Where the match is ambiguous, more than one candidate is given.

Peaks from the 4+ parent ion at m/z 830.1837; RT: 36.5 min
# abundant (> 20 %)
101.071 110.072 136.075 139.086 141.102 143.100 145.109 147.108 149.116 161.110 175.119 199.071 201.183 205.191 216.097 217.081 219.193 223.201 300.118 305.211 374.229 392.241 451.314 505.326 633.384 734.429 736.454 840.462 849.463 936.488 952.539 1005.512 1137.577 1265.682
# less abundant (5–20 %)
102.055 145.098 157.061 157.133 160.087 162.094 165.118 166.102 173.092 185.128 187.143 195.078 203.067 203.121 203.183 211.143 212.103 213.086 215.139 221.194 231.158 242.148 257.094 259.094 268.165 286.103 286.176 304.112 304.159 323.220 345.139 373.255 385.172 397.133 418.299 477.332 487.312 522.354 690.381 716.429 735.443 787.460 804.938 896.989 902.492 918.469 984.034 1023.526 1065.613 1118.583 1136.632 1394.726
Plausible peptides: {"[+304.2054]-SLQTDSSNTDTALATLEEALSEK[+304.2054]ER": 0.99}
Theoretical neutral mass: 3316.7095 Da | Precursor error: -1.2 ppm | Explained intensity: 45% | Bond coverage: 19 of 24 | Measured neutral mass: 3316.706 Da | Order not fixed by the main ion series: T9-A12, T15-L16, S21-E22
Peaks accounted for:
  101.071 Q immonium
  102.055 E immonium
  175.119 y1
  268.165 internal TAL-H2O
  286.103 internal TDS-H2O
  286.176 internal TAL
  304.112 internal TDS
  304.159 y2
  305.211 intact tag
  345.139 internal QTD
  392.241 b1
  477.332 a2
  487.312 b2-H2O
  505.326 b2
  633.384 b3
  716.429 b4-H2O
  734.429 b4
  736.454 y3
  804.938 y11^2
  840.462 y12^2
  849.463 b5
  896.989 y13^2
  918.469 b6-H2O
  936.488 b6
  952.539 y5
  1005.512 b7-H2O
  1023.526 b7
  1065.613 y6
  1136.632 y7
  1137.577 b8
  1265.682 y8
  1394.726 y9

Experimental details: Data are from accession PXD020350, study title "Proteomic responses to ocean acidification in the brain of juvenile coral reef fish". Organism of origin: Acanthochromis polyacanthus. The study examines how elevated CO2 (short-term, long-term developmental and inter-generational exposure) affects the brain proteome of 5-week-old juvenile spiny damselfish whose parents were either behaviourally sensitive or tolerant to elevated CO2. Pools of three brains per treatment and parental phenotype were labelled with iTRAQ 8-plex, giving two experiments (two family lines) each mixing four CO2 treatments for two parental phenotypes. Experimental condition: material: whole brain; time: juvenile, 5 weeks old; extract: protein, tryptic peptides, SCX fractionated; mixed channels: control and elevated CO2 (short-term, long-term, inter-generational) for sensitive and tolerant parental phenotypes. Proteolysis was carried out with trypsin. Spectra were acquired on Q Exactive HF.